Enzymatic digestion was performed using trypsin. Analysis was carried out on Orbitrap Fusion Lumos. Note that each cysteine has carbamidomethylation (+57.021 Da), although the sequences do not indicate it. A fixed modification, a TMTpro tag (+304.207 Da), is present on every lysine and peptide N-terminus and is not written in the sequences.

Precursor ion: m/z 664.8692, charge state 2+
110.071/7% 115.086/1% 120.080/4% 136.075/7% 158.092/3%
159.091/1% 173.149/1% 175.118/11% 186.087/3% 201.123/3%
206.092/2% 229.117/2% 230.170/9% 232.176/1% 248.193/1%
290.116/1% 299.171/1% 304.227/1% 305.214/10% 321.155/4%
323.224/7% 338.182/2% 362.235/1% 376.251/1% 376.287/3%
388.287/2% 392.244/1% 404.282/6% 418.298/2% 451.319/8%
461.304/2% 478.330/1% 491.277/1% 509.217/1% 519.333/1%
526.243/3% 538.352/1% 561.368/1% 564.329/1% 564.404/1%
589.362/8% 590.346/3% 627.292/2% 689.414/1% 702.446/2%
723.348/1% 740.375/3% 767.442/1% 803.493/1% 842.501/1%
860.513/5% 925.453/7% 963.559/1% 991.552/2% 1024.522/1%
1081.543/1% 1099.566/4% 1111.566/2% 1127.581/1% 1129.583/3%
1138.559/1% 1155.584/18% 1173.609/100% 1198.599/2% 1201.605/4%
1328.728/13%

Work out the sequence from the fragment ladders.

In neutral form, the 2+ precursor at m/z 664.8692 has a mass of 1327.724 Da.

In the y series, reading runs from the C-terminus and begins at water plus a proton (19.018):
y1 175.118: +156.100 = R
y2 338.182: +163.064 = Y
y4 526.243: +188.061 = perhaps G + M, or S + T (order unknown)
y5 627.292: +101.049 = T
y6 740.375: +113.083 = L/I
y8 925.453: +185.078 = perhaps A + N, or G + Q (order unknown)
Delta (MH+ - last y): 403.28 = V with the terminal +304.21

Stepping through the b ions from the N-terminus, beginning from a proton (1.007):
b1 404.282: +403.275 = V with the terminal +304.21
b2 461.304: +57.022 = G
b3 589.362: +128.058 = Q
b4 702.446: +113.084 = L/I
b5 803.493: +101.047 = T
b6 860.513: +57.020 = G
b7 991.552: +131.039 = M
What is left from the last b ion to MH+ less water: 319.17 = perhaps R + Y (order unknown)

VGQLTGMYR, calculated mass 1327.724 Da, is the peptide that was matched. These steps cannot tell L from I.

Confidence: confident, 99%
Fragment matches: y1 at 175.12; y2 at 338.18; y4 at 526.24; y5 at 627.29; y6 at 740.38; y8 at 925.45; b1 at 404.28; b2 at 461.30; b3 at 589.36; b4 at 702.45; b5 at 803.49; b6 at 860.51; b7 at 991.55; y1-NH3 at 158.09; y2-NH3 at 321.16; y4-NH3 at 509.22; y6-NH3 at 723.35; b6-H2O at 842.50; a1 at 376.29; a3 at 561.37; a7 at 963.56; parent at 1328.73; internal-TGM at 290.12; internal-GQL at 299.17; immonium Y at 136.08; cleaved tag at 305.21